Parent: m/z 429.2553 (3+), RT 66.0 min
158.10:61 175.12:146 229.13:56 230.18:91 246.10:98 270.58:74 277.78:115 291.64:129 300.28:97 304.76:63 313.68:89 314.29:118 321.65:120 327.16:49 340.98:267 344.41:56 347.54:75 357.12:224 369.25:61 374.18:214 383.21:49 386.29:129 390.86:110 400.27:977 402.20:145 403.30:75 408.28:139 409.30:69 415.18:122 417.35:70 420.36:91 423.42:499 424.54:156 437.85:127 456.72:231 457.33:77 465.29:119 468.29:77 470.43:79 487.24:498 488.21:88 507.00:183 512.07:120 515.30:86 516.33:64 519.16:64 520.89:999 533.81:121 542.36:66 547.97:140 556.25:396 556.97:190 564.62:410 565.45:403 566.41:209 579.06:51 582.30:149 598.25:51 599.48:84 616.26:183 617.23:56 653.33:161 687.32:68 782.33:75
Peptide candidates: {"[+229.1629]-RVNAELQAR": "99%"}
Modifications: a TMT 6/10/11-plex tag on the N-terminus
Mass error: -1.9 ppm
Source protein: Apoptosis-inducing factor 1, mitochondrial (Aifm1, Q9JM53)
Position in protein: 421-429
Peptide ends: one end was not made by the enzyme
Residues whose order the peaks leave open: V2-N3
Identified fragments:
158.10 61 y1-17
175.12 146 y1
229.13 56 y2-17
230.18 91 ?
246.10 98 y2
270.58 74 ?
277.78 115 ?
291.64 129 ?
300.28 97 b3(2+) or y5-17(2+)
304.76 63 ?
313.68 89 ?
314.29 118 ?
321.65 120 ?
327.16 49 ?
340.98 267 ?
344.41 56 ?
347.54 75 ?
357.12 224 y3-17
369.25 61 ?
374.18 214 y3
383.21 49 ?
386.29 129 b1
390.86 110 ?
400.27 977 b5(2+)
402.20 145 ?
403.30 75 ?
408.28 139 ?
409.30 69 ?
415.18 122 ?
417.35 70 ?
420.36 91 ?
423.42 499 precursor-18(3+)
424.54 156 ?
437.85 127 ?
456.72 231 b6(2+)
457.33 77 a2
465.29 119 ?
468.29 77 b2-17
470.43 79 ?
487.24 498 y4
488.21 88 y4 iso1
507.00 183 ?
512.07 120 ?
515.30 86 ?
516.33 64 ?
519.16 64 ?
520.89 999 b7(2+)
533.81 121 ?
542.36 66 ?
547.97 140 ?
556.25 396 b8(2+)
556.97 190 ?
564.62 410 ?
565.45 403 ?
566.41 209 ?
579.06 51 ?
582.30 149 b3-17
598.25 51 y5-18
599.48 84 b3
616.26 183 y5
617.23 56 y5 iso1
653.33 161 ?
687.32 68 y6
782.33 75 ?

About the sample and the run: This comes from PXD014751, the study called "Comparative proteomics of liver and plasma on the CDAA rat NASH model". In terms of species, the sample is from Rattus norvegicus. Conditions of this sample: strain: Han Wistar (RjHan:WI); time: 12 weeks on diet; diet: CDAA and CSAA animals mixed in one TMT plex. Peptides were produced with trypsin as the protease. The instrument in this experiment was Orbitrap Fusion Lumos; ions were fragmented by CID. Fragments were measured at unit resolution, so match them within 0.5 m/z.